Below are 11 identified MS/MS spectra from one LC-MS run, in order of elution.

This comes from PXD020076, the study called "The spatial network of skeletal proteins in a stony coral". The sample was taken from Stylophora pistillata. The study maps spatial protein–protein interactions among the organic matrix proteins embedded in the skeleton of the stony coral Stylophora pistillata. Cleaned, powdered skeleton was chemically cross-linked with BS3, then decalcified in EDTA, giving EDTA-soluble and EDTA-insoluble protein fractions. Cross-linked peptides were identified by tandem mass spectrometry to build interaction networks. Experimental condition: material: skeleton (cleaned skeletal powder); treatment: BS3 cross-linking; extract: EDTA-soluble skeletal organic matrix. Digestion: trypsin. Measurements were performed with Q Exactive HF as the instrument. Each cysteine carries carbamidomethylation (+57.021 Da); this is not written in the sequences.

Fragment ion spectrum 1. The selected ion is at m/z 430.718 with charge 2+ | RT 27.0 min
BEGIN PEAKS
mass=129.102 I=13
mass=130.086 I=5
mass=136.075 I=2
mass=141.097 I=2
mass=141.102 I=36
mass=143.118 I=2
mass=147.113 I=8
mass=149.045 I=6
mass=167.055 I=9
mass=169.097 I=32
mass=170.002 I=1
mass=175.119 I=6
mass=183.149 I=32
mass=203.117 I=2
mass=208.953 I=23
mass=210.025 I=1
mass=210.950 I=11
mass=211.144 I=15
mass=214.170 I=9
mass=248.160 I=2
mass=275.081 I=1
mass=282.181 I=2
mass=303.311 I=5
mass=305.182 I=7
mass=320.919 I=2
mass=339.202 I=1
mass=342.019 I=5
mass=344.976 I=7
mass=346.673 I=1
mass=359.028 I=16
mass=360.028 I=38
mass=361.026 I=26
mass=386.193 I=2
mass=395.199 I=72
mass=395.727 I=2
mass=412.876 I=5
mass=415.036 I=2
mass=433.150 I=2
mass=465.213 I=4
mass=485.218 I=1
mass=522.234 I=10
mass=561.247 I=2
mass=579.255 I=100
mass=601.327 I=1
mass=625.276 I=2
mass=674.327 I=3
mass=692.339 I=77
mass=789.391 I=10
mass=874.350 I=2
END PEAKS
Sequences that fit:
- APLGGCGTK, firm, 99%
Modified residues: only the fixed ones
Elemental formula: C35H61N11O12S
Matched intensity: 70%
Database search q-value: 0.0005
Taxon: Stylophora pistillata
Order not shown by the fragments: none
Peaks accounted for:
* 147.113 = y1
* 248.160 = y2
* 305.182 = y3
* 465.213 = y4
* 522.234 = y5
* 579.255 = y6
* 692.339 = y7
* 346.673 = y7^2+
* 789.391 = y8
* 395.199 = y8^2+
* 169.097 = b2
* 282.181 = b3
* 339.202 = b4
* 129.102 = y1-H2O
* 130.086 = y1-NH3
* 561.247 = y6-H2O
* 674.327 = y7-H2O
* 386.193 = y8-H2O^2+
* 141.102 = a2
* 183.149 = int(PL-CO)
* 211.144 = int(PL)
* 275.081 = int(GGC)
* 485.218 = int(PLGGC)

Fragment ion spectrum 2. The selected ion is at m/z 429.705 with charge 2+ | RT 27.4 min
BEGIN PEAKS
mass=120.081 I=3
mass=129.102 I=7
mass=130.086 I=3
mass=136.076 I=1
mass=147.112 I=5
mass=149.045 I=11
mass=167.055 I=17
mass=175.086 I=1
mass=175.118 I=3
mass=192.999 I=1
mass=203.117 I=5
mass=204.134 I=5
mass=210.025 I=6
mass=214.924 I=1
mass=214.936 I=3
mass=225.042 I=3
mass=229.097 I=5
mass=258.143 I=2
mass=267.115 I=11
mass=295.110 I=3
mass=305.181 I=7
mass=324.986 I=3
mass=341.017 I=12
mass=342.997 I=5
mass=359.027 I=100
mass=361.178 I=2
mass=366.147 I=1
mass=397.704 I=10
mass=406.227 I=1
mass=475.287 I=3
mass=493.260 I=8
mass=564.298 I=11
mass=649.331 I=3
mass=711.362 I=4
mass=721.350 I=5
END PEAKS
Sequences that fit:
- M[+15.9949]FASTTGK, firm, 99%
Modified residues: oxidation on M1
Elemental formula: C36H59N9O13S
Matched intensity: 29%
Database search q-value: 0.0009
Taxon: Stylophora pistillata
Order not shown by the fragments: none
Peaks accounted for:
* 147.112 = y1
* 204.134 = y2
* 305.181 = y3
* 406.227 = y4
* 493.260 = y5
* 564.298 = y6
* 711.362 = y7
* 295.110 = b2
* 366.147 = b3
* 129.102 = y1-H2O
* 130.086 = y1-NH3
* 267.115 = a2
* 397.704 = prec-CH4SO^2+
* 120.081 = imm. F

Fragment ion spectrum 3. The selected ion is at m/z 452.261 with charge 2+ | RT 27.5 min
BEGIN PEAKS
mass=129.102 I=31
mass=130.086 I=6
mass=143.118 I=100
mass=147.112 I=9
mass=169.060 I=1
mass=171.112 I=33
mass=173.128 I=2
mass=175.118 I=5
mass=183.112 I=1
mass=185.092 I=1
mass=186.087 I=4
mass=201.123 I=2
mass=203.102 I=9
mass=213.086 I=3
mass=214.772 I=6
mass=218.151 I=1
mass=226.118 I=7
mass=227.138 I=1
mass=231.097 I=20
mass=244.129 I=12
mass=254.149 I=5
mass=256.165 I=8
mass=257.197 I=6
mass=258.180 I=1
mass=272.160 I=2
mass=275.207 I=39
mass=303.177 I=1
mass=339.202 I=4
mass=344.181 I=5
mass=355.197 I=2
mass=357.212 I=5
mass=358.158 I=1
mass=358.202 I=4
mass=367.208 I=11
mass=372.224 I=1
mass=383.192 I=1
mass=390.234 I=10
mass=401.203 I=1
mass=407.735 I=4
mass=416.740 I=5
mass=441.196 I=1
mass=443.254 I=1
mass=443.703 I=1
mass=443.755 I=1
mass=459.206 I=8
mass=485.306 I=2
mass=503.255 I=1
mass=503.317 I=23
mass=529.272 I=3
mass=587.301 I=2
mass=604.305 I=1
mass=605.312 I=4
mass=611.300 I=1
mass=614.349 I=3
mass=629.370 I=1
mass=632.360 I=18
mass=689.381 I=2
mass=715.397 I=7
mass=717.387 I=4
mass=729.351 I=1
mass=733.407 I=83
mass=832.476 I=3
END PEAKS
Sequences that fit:
- AVTELDKK, firm, 99%
Modified residues: none
Elemental formula: C39H70N10O14
Matched intensity: 88%
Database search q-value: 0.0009
Taxon: Stylophora pistillata
Order not shown by the fragments: none
Peaks accounted for:
* 147.112 = y1
* 275.207 = y2
* 390.234 = y3
* 503.317 = y4
* 632.360 = y5
* 733.407 = y6
* 367.208 = y6^2+
* 832.476 = y7
* 416.740 = y7^2+
* 171.112 = b2
* 272.160 = b3
* 401.203 = b4
* 129.102 = y1-H2O
* 130.086 = y1-NH3
* 257.197 = y2-H2O
* 258.180 = y2-NH3
* 372.224 = y3-H2O
* 485.306 = y4-H2O
* 614.349 = y5-H2O
* 715.397 = y6-H2O
* 358.202 = y6-H2O^2+
* 407.735 = y7-H2O^2+
* 254.149 = b3-H2O
* 383.192 = b4-H2O
* 611.300 = b6-H2O
* 143.118 = a2
* 443.254 = prec-H2O^2+
* 173.128 = int(VT-CO)
* 183.112 = int(VT-H2O)
* 201.123 = int(VT)
* 203.102 = int(TE-CO)
* 213.086 = int(TE-H2O)
* 231.097 = int(TE)
* 244.129 = int(DK)
* 344.181 = int(TEL)
* 357.212 = int(LDK)
* 358.158 = int(ELD)
* 459.206 = int(TELD)

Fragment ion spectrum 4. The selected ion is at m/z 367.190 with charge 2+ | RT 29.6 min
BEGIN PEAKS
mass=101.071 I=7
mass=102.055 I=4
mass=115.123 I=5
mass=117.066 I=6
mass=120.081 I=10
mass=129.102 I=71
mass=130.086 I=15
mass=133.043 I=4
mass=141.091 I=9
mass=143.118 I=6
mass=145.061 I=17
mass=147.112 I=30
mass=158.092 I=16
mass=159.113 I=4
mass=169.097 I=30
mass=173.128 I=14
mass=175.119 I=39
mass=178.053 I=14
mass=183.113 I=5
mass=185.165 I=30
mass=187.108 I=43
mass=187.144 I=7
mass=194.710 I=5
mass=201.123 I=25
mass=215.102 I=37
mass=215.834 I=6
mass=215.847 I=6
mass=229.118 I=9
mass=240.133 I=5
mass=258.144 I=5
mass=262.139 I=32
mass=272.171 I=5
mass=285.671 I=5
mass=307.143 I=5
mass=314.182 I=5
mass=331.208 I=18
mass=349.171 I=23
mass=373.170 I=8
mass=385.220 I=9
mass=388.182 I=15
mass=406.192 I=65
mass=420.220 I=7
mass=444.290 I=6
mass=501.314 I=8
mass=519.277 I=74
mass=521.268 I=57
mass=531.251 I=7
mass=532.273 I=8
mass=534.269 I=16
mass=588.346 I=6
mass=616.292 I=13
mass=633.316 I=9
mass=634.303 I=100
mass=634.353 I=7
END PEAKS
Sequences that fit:
- VDLGSDK, firm, 99%
Modified residues: none
Elemental formula: C30H52N8O13
Matched intensity: 60%
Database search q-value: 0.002
Order not shown by the fragments: none
Peaks accounted for:
* 147.112 = y1
* 262.139 = y2
* 349.171 = y3
* 406.192 = y4
* 519.277 = y5
* 634.303 = y6
* 215.102 = b2
* 129.102 = y1-H2O
* 130.086 = y1-NH3
* 388.182 = y4-H2O
* 616.292 = y6-H2O
* 187.108 = a2
* 117.066 = int(GS-CO)
* 145.061 = int(GS)
* 201.123 = int(DL-CO)
* 229.118 = int(DL)
* 240.133 = int(LGS-H2O)
* 258.144 = int(LGS)
* 373.170 = int(DLGS)

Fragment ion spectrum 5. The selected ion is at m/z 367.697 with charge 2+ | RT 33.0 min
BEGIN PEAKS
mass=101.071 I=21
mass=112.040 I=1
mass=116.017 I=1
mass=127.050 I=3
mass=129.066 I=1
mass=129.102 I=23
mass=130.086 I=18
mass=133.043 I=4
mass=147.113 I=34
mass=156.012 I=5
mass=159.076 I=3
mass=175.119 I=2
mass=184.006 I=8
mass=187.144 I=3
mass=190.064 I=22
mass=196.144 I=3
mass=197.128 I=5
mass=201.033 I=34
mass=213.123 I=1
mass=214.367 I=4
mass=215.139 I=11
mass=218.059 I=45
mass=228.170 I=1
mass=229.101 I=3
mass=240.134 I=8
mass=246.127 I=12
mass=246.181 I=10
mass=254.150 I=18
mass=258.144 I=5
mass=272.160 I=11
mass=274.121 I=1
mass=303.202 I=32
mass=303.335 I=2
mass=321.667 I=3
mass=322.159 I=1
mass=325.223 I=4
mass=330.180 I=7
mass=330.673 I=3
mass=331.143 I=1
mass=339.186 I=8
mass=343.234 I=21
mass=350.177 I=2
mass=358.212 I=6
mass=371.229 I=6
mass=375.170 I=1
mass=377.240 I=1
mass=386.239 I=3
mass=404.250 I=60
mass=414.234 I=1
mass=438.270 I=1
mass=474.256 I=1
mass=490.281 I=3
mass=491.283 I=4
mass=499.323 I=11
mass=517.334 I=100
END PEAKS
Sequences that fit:
- GCLTGVK, firm, 99%
Modified residues: only the fixed ones
Elemental formula: C30H55N9O10S
Matched intensity: 77%
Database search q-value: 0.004
Taxon: Stylophora pistillata
Order not shown by the fragments: none
Peaks accounted for:
* 147.113 = y1
* 246.181 = y2
* 303.202 = y3
* 404.250 = y4
* 517.334 = y5
* 339.186 = y6^2+
* 218.059 = b2
* 331.143 = b3
* 129.102 = y1-H2O
* 130.086 = y1-NH3
* 228.170 = y2-H2O
* 386.239 = y4-H2O
* 499.323 = y5-H2O
* 330.180 = y6-H2O^2+
* 330.673 = y6-NH3^2+
* 190.064 = a2
* 159.076 = int(TG)
* 187.144 = int(LT-CO)
* 197.128 = int(LT-H2O)
* 215.139 = int(LT)
* 240.134 = int(TGV-H2O)
* 246.127 = int(CL-CO)
* 254.150 = int(LTG-H2O)
* 258.144 = int(TGV)
* 272.160 = int(LTG)
* 274.121 = int(CL)
* 371.229 = int(LTGV)
* 375.170 = int(CLT)
* 133.043 = imm. C(cam)

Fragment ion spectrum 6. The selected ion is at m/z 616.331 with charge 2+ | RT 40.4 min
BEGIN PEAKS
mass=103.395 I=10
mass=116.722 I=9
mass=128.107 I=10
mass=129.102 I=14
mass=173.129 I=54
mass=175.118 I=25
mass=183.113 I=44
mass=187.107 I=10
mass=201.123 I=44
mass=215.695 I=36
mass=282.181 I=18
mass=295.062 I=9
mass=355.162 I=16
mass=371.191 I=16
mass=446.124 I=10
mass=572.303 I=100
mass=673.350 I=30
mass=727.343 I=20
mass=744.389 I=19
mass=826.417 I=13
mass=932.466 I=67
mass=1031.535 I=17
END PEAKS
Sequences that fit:
- VTVSTATPAGEAK, good, 90%
Modified residues: none
Elemental formula: C52H90N14O20
Matched intensity: 76%
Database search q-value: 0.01
Taxon: Stylophora pistillata
Order not shown by the fragments: V1-T2, S4-T5, P8-K13
Peaks accounted for:
* 572.303 = y6
* 673.350 = y7
* 744.389 = y8
* 932.466 = y10
* 1031.535 = y11
* 201.123 = b2
* 129.102 = y1-H2O
* 183.113 = b2-H2O
* 282.181 = b3-H2O
* 173.129 = a2
* 187.107 = int(VS)
* 355.162 = int(PAGE)
* 371.191 = int(TATP)

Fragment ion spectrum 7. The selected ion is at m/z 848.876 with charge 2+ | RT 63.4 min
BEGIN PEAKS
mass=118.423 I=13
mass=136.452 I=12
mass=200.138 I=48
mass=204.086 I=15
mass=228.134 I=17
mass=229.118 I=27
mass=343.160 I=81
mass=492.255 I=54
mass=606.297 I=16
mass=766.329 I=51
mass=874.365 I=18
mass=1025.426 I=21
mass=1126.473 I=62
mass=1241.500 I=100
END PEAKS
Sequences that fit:
- VENIDTCVCNPGYR, firm, 99%
Modified residues: only the fixed ones
Elemental formula: C69H109N21O25S2
Matched intensity: 89%
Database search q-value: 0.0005
Taxon: Stylophora pistillata
Order not shown by the fragments: V1-E2, C7-V8, P11-R14
Peaks accounted for:
* 492.255 = y4
* 606.297 = y5
* 766.329 = y6
* 1025.426 = y8
* 1126.473 = y9
* 1241.500 = y10
* 229.118 = b2
* 343.160 = b3
* 200.138 = int(NI-CO)
* 228.134 = int(NI)

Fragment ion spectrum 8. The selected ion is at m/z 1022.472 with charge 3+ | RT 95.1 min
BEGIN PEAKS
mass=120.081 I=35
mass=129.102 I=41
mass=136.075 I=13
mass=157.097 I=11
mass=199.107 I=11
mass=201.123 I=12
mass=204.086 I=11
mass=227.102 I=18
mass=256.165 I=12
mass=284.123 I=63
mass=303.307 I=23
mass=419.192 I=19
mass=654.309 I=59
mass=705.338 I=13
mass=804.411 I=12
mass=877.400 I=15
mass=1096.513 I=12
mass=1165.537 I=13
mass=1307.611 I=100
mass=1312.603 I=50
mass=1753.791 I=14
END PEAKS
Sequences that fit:
- GVVTDDDKYTAFPEGYPNYEVEDGEKK, good, 90%
Modified residues: none
Elemental formula: C136H197N31O50
Matched intensity: 91%
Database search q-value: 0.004
Taxon: Stylophora pistillata
Order not shown by the fragments: G1-V2, T4-A11, P13-Y16, P17-N18, Y19-E20, E22-K27
Peaks accounted for:
* 705.338 = y6
* 804.411 = y7
* 1096.513 = y9
* 1307.611 = y11
* 654.309 = y11^2+
* 1753.791 = y15
* 877.400 = y15^2+
* 157.097 = b2
* 256.165 = b3
* 1165.537 = b11
* 1312.603 = b12
* 129.102 = a2
* 199.107 = int(PE-CO)
* 201.123 = int(VT)
* 227.102 = int(PE)
* 284.123 = int(PEG)
* 120.081 = imm. F
* 136.075 = imm. Y

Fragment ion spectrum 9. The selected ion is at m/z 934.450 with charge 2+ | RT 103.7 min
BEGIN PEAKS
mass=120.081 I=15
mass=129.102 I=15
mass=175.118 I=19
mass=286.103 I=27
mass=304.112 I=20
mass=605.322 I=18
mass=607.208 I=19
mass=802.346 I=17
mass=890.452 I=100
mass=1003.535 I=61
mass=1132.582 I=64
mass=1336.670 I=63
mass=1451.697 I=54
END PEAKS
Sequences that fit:
- SSELDGFEIGEVTEISR, firm, 99%
Modified residues: none
Elemental formula: C79H126N20O32
Matched intensity: 90%
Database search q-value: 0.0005
Taxon: Stylophora pistillata
Order not shown by the fragments: S1-E3, G6-F7, G10-V12, T13-S16
Peaks accounted for:
* 175.118 = y1
* 605.322 = y5
* 890.452 = y8
* 1003.535 = y9
* 1132.582 = y10
* 1336.670 = y12
* 1451.697 = y13
* 304.112 = b3
* 286.103 = b3-H2O
* 120.081 = imm. F

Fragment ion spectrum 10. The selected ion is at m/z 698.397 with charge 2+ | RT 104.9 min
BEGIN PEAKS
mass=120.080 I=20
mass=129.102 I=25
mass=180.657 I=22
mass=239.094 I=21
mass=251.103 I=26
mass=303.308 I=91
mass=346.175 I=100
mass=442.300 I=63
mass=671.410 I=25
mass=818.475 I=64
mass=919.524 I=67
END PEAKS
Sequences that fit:
- YSLITFGATPVVK, good, 90%
Modified residues: none
Elemental formula: C67H106N14O18
Matched intensity: 74%
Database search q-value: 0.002
Taxon: Stylophora pistillata
Order not shown by the fragments: Y1-S2, G7-T9, P10-K13
Peaks accounted for:
* 442.300 = y4
* 671.410 = y7
* 818.475 = y8
* 919.524 = y9
* 251.103 = b2
* 129.102 = y1-H2O
* 346.175 = b3-H2O
* 120.080 = imm. F

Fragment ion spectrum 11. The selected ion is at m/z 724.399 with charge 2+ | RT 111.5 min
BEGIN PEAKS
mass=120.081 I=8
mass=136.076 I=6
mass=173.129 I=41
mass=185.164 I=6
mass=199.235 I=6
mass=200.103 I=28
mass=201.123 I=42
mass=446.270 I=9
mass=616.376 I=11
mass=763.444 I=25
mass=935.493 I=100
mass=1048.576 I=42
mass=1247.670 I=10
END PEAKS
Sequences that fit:
- SIAQLGDFAVALSR, good, 90%
Modified residues: none
Elemental formula: C64H106N18O20
Matched intensity: 94%
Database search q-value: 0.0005
Order not shown by the fragments: S1-I2, A3-Q4, G6-D7, A9-V10, A11-R14
Peaks accounted for:
* 446.270 = y4
* 616.376 = y6
* 763.444 = y7
* 935.493 = y9
* 1048.576 = y10
* 1247.670 = y12
* 201.123 = b2
* 173.129 = a2
* 200.103 = int(AQ)
* 120.081 = imm. F